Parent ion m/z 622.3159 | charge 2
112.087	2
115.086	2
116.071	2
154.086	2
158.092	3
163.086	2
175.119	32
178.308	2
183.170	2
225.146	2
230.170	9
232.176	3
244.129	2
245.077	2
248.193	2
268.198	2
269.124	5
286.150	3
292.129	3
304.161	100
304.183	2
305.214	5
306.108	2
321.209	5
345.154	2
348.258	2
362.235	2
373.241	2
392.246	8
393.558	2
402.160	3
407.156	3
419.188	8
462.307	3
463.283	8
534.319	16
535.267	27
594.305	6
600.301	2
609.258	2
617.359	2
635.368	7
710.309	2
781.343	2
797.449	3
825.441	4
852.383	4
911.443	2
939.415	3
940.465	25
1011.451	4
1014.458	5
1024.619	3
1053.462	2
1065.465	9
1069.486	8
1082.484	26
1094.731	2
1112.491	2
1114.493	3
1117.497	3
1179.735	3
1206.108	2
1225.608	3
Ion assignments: {"175.119": "y1 +R", "304.161": "y2 +E", "419.188": "y3 +D", "609.258": "y4 +W(kyn)", "710.309": "y5 +T", "781.343": "y6 +A", "852.383": "y7 +A", "392.246": "b1 +(tmtpro)-S", "463.283": "b2 +A", "534.319": "b3 +A", "635.368": "b4 +T", "825.441": "b5 +W(kyn)", "940.465": "b6 +D", "158.092": "y1-NH3", "286.150": "y2-H2O", "402.160": "y3-NH3", "617.359": "b4-H2O", "797.449": "a5", "244.129": "int(AAT)", "245.077": "int(DE)", "292.129": "int(TW(kyn))", "306.108": "int(W(kyn)D)", "407.156": "int(TW(kyn)D)", "112.087": "immonium R-NH3", "305.214": "intact tag"}
Top candidate: (tmtpro)-SAATW(kyn)DER
Probability correct: 90%
Modified residues: a TMTpro tag on the N-terminus and oxidation to kynurenine on W5 | Chemical formula: C46[13C]7H83N13[15N]2O19 | Monoisotopic mass: 1242.6165 Da | Species: Mus musculus | Neutral mass: 1242.617 Da | Order not fixed by the main ion series: none

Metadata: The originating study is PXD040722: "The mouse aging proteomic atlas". The sample comes from Mus musculus. Experimental condition: strain: C57BL/6J; genotype: wild type; mixed in run: ages 6, 15, 24 and 30 months. Proteolytic enzyme: trypsin. Measured on Orbitrap Fusion Lumos.